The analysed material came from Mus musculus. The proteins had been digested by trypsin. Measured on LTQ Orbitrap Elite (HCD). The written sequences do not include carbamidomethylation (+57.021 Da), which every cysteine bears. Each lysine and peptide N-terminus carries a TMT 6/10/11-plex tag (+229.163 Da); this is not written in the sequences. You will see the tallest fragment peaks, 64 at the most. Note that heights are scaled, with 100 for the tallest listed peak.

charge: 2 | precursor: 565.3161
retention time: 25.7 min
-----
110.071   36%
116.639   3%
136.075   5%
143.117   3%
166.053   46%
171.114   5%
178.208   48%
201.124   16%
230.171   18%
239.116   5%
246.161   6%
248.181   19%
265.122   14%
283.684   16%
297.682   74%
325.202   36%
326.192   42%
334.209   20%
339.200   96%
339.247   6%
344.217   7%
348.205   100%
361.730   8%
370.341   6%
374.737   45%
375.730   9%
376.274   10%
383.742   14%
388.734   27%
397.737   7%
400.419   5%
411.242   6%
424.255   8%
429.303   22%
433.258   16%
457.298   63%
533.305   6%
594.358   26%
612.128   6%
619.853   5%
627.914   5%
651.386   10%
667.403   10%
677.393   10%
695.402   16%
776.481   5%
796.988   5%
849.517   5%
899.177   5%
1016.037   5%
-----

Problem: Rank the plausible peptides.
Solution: GGLHTVAVM(+15.99)
Assignment confidence: 0.99

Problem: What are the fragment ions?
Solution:
166.053  y1
265.122  y2
344.217  b2
457.298  b3
594.358  b4
297.682  b4^2
695.402  b5
348.205  b5^2
397.737  b6^2
433.258  b7^2
201.124  y2-CH4SO
677.393  b5-H2O
339.200  b5-H2O^2
388.734  b6-H2O^2
424.255  b7-H2O^2
429.303  a3
143.117  internal GL-CO
171.114  internal GL
239.116  internal HT
110.071  imm. H
230.171  whole tag

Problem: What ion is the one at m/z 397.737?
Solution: The ion at m/z 397.737 is b6^2, corresponding to the first 6 residues (GGLHTV), charge 2+.